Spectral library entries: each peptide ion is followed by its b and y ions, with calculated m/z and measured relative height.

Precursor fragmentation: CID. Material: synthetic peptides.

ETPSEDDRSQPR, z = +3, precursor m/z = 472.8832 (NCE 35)
```
x=593.776 y=100.0 "y(10)++"
x=437.212 y=41.9 "y(7)++"
x=379.699 y=22.6 "y(6)++"
x=272.172 y=13.8 "y(2)+"
x=545.250 y=13.0 "y(9)++"
x=501.734 y=12.0 "y(8)++"
x=231.098 y=7.7 "b(2)+"
x=487.262 y=5.0 "y(4)+"
x=322.185 y=3.3 "y(5)++"
x=509.210 y=2.7 "b(9)++"
x=400.230 y=1.7 "y(3)+"
x=244.135 y=1.7 "y(4)++"
x=465.694 y=1.3 "b(8)++"
x=659.252 y=1.2 "b(6)+"
x=544.225 y=1.2 "b(5)+"
x=644.300 y=0.5 "y(11)++"
x=200.619 y=0.3 "y(3)++"
x=175.119 y=0.3 "y(1)+"
x=643.363 y=0.3 "y(5)+"
x=573.239 y=0.3 "b(10)++"
x=621.765 y=0.2 "b(11)++"
x=328.150 y=0.1 "b(3)+"
x=774.279 y=0.1 "b(7)+"
x=758.390 y=0.1 "y(6)+"
```

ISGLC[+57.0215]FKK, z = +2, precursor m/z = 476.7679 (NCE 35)
```
x=420.226 y=100.0 "y(7)++"
x=752.412 y=87.3 "y(6)+"
x=839.444 y=64.3 "y(7)+"
x=376.710 y=37.7 "y(6)++"
x=582.307 y=27.2 "y(4)+"
x=201.123 y=18.7 "b(2)+"
x=806.423 y=17.4 "b(7)+"
x=422.276 y=10.0 "y(3)+"
x=678.328 y=7.7 "b(6)+"
x=147.113 y=6.1 "y(1)+"
x=695.391 y=6.1 "y(5)+"
x=258.145 y=4.5 "b(3)+"
x=371.229 y=3.9 "b(4)+"
x=275.208 y=3.3 "y(2)+"
x=531.260 y=2.3 "b(5)+"
x=291.657 y=0.7 "y(4)++"
```

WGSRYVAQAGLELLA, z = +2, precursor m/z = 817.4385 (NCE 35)
```
x=716.373 y=100.0 "b(13)++"
x=772.915 y=89.2 "b(14)++"
x=659.831 y=86.6 "b(12)++"
x=749.373 y=28.1 "b(6)+"
x=686.408 y=26.9 "y(7)+"
x=948.469 y=23.1 "b(8)+"
x=1019.506 y=20.1 "b(9)+"
x=1189.611 y=17.7 "b(11)+"
x=1318.654 y=16.9 "b(12)+"
x=724.399 y=15.9 "y(14)++"
x=652.372 y=15.0 "y(12)++"
x=595.309 y=13.0 "b(11)++"
x=885.504 y=8.4 "y(9)+"
x=695.888 y=8.4 "y(13)++"
x=615.371 y=6.4 "y(6)+"
x=1431.738 y=5.1 "b(13)+"
x=1076.527 y=4.8 "b(10)+"
x=445.266 y=4.1 "y(4)+"
x=316.223 y=4.1 "y(3)+"
x=487.241 y=3.6 "b(4)+"
x=984.572 y=3.6 "y(10)+"
x=538.767 y=3.4 "b(10)++"
x=820.410 y=2.2 "b(7)+"
x=1303.737 y=2.2 "y(12)+"
x=558.350 y=2.1 "y(5)+"
x=1390.769 y=1.8 "y(13)+"
x=1147.636 y=1.7 "y(11)+"
x=510.257 y=1.2 "b(9)++"
x=331.140 y=0.8 "b(3)+"
x=244.108 y=0.6 "b(2)+"
x=814.467 y=0.2 "y(8)+"
x=1447.790 y=0.2 "y(14)+"
```

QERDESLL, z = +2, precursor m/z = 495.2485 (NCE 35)
```
x=429.701 y=100.0 "b(7)++"
x=858.395 y=47.7 "b(7)+"
x=745.311 y=35.4 "b(6)+"
x=732.389 y=24.6 "y(6)+"
x=245.186 y=14.3 "y(2)+"
x=658.279 y=9.3 "b(5)+"
x=373.159 y=8.8 "b(6)++"
x=529.237 y=3.8 "b(4)+"
x=258.108 y=3.3 "b(2)+"
x=431.219 y=3.2 "y(7)++"
x=366.698 y=3.2 "y(6)++"
x=332.218 y=2.7 "y(3)+"
x=329.643 y=2.7 "b(5)++"
x=414.210 y=2.6 "b(3)+"
x=461.261 y=2.1 "y(4)+"
x=861.431 y=1.2 "y(7)+"
x=576.288 y=0.7 "y(5)+"
```